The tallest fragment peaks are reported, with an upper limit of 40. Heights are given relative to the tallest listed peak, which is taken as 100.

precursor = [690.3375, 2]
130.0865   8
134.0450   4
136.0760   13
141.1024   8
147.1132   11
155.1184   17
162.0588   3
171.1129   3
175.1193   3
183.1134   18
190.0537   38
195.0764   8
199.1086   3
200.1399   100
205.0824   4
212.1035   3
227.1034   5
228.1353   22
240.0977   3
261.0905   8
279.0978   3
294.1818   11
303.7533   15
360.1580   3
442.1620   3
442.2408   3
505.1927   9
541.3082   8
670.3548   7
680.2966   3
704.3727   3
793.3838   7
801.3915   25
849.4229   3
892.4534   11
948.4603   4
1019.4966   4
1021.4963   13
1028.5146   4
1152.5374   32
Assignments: y1+ at 134.0450, a2+ at 200.1399, y2+ at 205.0824, b2+ at 228.1353, internal ME at 261.0905, internal MEV at 360.1580, internal LRGD at 442.2408, y6+ at 680.2966, y7+ at 793.3838, y8+ at 892.4534, y9+ at 1021.4963, b9+ at 1028.5146, y10+ at 1152.5374
Assignment: NIMEVLRGDFAD, very strong, 99%
PTMs: none
Chemical formula: C59H94N16O20S
Matched intensity: 47%
Cleavages seen: 8 of 11
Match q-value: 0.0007
Peptide ends: one end was not made by the enzyme
Residues whose order the peaks leave open: N1-I2, R7-D9

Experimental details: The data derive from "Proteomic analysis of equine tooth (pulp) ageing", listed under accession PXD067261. This sample is of Equus caballus origin. Sample conditions: material: dental pulp of cheek tooth; extract: guanidine hydrochloride extract. Cleavage enzyme: trypsin. Instrument of acquisition: Q Exactive HF.